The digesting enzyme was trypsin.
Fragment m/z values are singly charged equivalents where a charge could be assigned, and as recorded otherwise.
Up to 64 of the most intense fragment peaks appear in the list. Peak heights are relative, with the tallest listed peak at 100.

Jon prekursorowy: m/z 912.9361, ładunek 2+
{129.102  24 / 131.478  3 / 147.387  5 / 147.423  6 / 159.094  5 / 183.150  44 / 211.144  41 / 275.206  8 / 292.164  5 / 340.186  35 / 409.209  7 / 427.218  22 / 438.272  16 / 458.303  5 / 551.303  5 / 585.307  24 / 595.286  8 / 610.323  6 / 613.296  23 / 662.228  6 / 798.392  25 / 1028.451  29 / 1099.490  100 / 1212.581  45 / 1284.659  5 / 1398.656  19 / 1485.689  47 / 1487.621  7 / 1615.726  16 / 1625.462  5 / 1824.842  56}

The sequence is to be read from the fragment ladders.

The neutral mass calculated from the precursor m/z 912.9361 and charge 2+ is 1823.858 Da.

y ladder, starting at 19.018 for water plus a proton, read from the C-terminus:
y2 275.206: +256.188 = perhaps K + K
y3 438.272: +163.066 = Y
y5 610.323: +172.051 = a gap consistent with D + G
y7 798.392: +188.069 = a gap consistent with G + M, or S + T
y9 1028.451: +230.059 = perhaps D + D
y10 1099.490: +71.039 = A
y11 1212.581: +113.091 = L/I
y12 1398.656: +186.075 = W
y13 1485.689: +87.033 = S
Going from the last y ion to the whole peptide (MH+): 339.18 = a stretch of undetermined residues

b ladder from the N-terminus, baseline proton = 1.007:
b2 211.144: +210.137 = a gap consistent with L/I + P
b3 340.186: +129.042 = E
b4 427.218: +87.032 = S
b5 613.296: +186.078 = W

From these steps alone: [210.137 Da]ESWLA[230.059 Da][188.069 Da][172.051 Da]Y[256.188 Da]. Mass does not tell L from I, so L stands for either.

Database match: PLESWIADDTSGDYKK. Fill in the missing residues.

PL weighs 210.137, for the gap of 210.137.
DD weighs 230.054, for the gap of 230.059.
TS weighs 188.080, for the gap of 188.069.
GD weighs 172.048, for the gap of 172.051.
KK weighs 256.190, for the gap of 256.188.
Its calculated mass is 1823.858 Da, and the precursor gives 1823.858.

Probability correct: 99%
Ions assigned:
1099.490	y(10)
1485.689	y(13)
1212.581	y(11)
183.150	a(2)
211.144	b(2)
340.186	b(3)
1028.451	y(9)
798.392	y(7)
129.102	y(1)-H2O
613.296	b(5)
427.218	b(4)
1398.656	y(12)
438.272	y(3)
595.286	b(5)-H2O
275.206	y(2)
409.209	b(4)-H2O
610.323	y(5)
159.094	immonium W
292.164	internal YK